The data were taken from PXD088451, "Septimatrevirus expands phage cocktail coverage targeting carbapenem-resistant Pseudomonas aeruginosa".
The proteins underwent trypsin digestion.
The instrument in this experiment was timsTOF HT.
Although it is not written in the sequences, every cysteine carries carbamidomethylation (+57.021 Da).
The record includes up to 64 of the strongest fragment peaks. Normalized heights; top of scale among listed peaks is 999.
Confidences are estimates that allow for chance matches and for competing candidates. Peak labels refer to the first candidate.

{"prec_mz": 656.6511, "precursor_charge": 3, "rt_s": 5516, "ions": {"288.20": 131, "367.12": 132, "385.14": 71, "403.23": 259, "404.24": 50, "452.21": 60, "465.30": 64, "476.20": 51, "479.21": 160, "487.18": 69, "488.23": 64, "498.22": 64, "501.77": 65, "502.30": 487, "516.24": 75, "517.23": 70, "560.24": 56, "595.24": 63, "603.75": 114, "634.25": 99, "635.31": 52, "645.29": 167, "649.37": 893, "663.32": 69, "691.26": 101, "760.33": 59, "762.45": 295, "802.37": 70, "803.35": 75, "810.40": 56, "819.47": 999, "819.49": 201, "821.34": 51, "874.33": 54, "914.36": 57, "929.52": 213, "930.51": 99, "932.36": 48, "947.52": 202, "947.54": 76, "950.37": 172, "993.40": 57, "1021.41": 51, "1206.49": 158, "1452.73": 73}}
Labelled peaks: [(288.20, "y2"), (403.23, "y3"), (502.30, "y4"), (649.37, "y5"), (762.45, "y6"), (819.47, "y7"), (947.52, "y8"), (1452.73, "y13"), (516.24, "b5"), (950.37, "b9"), (1021.41, "b10"), (1206.49, "b12"), (929.52, "y8-H2O"), (930.51, "y8-NH3"), (385.14, "b4-H2O"), (498.22, "b5-H2O"), (645.29, "b6-H2O"), (932.36, "b9-H2O"), (488.23, "a5")]
Peptide: EADSLFDDGAQGLFVDLR
How sure: secure, 99%
Elemental formula: C86H130N22O31
Theoretical neutral mass: 1966.9272 Da
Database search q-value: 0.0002
Order not fixed by the main ion series: E1-L5, F6-G9, L17-R18